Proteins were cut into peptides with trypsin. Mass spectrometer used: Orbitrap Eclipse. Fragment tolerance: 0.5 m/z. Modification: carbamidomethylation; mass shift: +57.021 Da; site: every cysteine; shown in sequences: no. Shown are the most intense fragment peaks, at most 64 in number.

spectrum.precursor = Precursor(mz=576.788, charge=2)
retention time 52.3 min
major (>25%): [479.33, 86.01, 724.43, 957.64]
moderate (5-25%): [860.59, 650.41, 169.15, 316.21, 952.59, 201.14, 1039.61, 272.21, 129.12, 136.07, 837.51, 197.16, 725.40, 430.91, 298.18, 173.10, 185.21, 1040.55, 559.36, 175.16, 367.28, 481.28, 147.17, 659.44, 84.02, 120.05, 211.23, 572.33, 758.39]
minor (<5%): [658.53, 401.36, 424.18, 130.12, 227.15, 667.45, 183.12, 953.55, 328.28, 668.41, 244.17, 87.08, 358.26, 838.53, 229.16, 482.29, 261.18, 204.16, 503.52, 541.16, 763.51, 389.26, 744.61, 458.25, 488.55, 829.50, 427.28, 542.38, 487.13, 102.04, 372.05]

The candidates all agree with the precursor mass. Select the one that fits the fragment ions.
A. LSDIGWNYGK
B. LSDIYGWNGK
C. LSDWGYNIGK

Answer: A (LSDIGWNYGK).

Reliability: 99%
Peaks accounted for:
* 129.12 = y1-H2O
* 136.07 = imm. Y
* 147.17 = y1
* 183.12 = b2-H2O
* 201.14 = b2
* 204.16 = y2
* 298.18 = b3-H2O
* 316.21 = b3
* 367.28 = y3
* 401.36 = a4
* 481.28 = y4
* 650.41 = y5-NH3
* 667.45 = y5
* 724.43 = y6
* 725.40 = y6 isotope
* 837.51 = y7
* 838.53 = y7 isotope
* 952.59 = y8
* 953.55 = y8 isotope
* 1039.61 = y9
* 1040.55 = y9 isotope